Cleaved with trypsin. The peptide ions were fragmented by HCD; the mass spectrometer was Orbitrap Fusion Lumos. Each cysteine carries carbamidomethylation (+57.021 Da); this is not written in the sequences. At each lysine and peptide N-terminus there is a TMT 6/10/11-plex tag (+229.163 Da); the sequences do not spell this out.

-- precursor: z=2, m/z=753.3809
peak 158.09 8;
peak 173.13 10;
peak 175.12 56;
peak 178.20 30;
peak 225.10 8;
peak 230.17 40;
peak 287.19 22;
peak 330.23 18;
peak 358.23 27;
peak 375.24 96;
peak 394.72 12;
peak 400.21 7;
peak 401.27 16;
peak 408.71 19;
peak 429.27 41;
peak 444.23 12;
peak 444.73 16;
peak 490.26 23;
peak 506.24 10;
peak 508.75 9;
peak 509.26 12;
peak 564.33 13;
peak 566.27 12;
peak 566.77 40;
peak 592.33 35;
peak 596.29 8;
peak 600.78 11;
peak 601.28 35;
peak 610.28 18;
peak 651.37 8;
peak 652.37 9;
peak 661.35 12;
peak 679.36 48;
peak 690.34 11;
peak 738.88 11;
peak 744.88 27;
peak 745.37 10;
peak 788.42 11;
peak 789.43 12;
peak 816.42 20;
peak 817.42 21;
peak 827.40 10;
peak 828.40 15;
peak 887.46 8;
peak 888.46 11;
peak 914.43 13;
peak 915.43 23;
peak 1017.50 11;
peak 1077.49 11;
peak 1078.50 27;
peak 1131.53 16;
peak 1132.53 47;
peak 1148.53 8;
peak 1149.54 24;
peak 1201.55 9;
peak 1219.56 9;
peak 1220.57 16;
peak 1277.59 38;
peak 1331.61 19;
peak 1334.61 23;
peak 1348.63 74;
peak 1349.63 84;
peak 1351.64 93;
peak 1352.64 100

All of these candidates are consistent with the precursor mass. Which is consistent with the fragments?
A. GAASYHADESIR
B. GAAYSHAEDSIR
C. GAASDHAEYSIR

The answer is B. b and y ion matches: 18 for A, 22 for B and 11 for C.

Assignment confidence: 0.99
Interpreted peaks: {"375.24": "y3+", "175.12": "y1+", "679.36": "b5+", "429.27": "b3+", "230.17": "cleaved tag", "601.28": "y11-H2O++", "592.33": "b4+", "358.23": "b2+", "490.26": "y4+", "287.19": "b1+", "817.42": "b6+ 13C", "816.42": "b6+", "408.71": "b6++", "610.28": "y11++", "330.23": "a2+", "401.27": "a3+", "1131.53": "b9+", "564.33": "a4+", "914.43": "y8+", "444.23": "b7++", "566.27": "b9++", "661.35": "b5-H2O+", "1077.49": "y9+", "690.34": "y6+", "788.42": "a6+", "600.78": "b10-H2O++", "827.40": "y7+", "1219.56": "y11+", "508.75": "b8++", "887.46": "b7+", "225.10": "internal SH", "651.37": "a5+", "1148.53": "y10+", "158.09": "y1-NH3+"}